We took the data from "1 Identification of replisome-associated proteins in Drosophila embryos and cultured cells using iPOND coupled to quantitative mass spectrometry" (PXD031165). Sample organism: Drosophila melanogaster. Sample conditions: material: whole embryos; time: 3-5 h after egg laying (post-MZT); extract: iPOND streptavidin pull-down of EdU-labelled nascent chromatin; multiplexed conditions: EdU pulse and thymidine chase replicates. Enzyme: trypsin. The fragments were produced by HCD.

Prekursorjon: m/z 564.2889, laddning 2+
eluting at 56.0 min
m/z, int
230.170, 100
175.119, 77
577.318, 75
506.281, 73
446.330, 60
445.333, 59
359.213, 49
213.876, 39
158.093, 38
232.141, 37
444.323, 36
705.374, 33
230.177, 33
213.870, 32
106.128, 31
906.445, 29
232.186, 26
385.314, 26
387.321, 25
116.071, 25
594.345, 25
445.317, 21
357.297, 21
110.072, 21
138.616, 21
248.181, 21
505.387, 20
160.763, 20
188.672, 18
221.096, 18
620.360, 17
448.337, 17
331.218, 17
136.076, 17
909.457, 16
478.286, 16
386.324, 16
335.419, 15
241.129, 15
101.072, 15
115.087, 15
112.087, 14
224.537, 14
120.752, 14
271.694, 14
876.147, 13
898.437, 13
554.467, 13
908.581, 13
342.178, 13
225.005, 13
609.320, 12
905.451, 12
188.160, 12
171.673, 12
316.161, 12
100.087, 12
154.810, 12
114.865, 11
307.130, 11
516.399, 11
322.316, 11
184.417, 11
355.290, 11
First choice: (tmt)-EFAQTM(ox)R
Confidence: probable
Calculated monoisotopic mass: 1126.5644 Da; Mass error: -1.0 ppm; Explained intensity: 32%; Bond coverage: 5 of 6; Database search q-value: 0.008; Protein: T-complex protein 1 subunit theta (CCT8, Q7K3J0); Taxon: Drosophila melanogaster; Observed mass: 1126.563 Da; Order not fixed by the main ion series: T5-M6
Identified fragments:
mz,ion
230.170,tag ion
175.119,y1
577.318,b3
506.281,b2
359.213,b1
158.093,y1-NH3
705.374,b4
331.218,a1
478.286,a2
101.072,immonium Q
112.087,immonium R-NH3